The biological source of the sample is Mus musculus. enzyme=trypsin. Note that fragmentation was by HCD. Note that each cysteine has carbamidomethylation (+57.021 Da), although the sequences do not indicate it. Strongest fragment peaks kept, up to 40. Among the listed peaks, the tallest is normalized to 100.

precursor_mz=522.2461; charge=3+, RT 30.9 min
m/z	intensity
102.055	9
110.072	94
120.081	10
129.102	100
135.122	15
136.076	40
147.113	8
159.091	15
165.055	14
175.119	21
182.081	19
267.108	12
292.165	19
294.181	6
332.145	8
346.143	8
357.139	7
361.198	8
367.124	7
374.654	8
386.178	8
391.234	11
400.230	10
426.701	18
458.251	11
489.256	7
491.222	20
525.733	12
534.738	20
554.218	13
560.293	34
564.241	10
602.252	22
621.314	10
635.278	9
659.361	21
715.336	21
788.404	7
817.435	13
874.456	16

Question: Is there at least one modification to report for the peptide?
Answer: Negative.

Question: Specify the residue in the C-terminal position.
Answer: Arginine, R.

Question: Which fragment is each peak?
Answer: 102.055 Imm-E; 110.072 Imm-H; 136.076 Imm-Y; 159.091 Imm-W; 175.119 y1; 267.108 b2; 346.143 b6++; 361.198 y2; 374.654 b7++; 458.251 y3; 554.218 b5; 621.314 y4; 817.435 y6; 874.456 y7

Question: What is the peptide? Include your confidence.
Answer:
  HESEAHGPVYPWR: 0.99

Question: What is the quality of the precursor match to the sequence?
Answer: Theoretical m/z 522.2479; mass error -3.4 ppm.

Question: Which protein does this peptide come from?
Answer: Cartilage intermediate layer protein 2 (Cilp2, D3Z7H8), residues 876 to 888.

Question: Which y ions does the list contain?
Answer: y1, y2, y3, y4, y6 and y7.